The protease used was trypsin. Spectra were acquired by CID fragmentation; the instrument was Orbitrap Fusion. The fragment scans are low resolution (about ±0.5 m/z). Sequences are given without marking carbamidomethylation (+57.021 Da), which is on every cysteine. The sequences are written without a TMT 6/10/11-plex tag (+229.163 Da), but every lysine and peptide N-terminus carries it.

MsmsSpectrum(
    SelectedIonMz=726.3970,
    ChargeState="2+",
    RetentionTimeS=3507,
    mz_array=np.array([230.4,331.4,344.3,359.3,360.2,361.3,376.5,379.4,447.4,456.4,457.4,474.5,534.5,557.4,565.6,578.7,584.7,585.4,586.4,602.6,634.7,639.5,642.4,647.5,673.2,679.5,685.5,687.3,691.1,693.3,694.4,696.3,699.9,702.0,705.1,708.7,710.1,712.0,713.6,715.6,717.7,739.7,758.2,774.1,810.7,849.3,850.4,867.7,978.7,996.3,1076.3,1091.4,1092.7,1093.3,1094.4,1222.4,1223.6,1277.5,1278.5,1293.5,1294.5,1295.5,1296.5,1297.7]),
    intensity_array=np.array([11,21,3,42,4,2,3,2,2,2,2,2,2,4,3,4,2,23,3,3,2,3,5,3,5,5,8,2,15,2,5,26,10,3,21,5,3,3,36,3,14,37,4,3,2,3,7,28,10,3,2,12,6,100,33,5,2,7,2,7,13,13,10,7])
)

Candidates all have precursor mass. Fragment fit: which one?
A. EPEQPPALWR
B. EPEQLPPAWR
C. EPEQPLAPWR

Option A.

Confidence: firm
Interpreted peaks: 331.4 a1, 344.3 y2-17, 359.3 b1, 360.2 b1+i, 474.5 y3, 557.4 a3, 585.4 b3, 586.4 b3+i, 642.4 y5, 685.5 a4, 696.3 b4-17, 713.6 b4, 717.7 precursor-18^2, 739.7 y6, 810.7 b5, 867.7 y7, 978.7 b7, 1093.3 y9, 1094.4 y9+i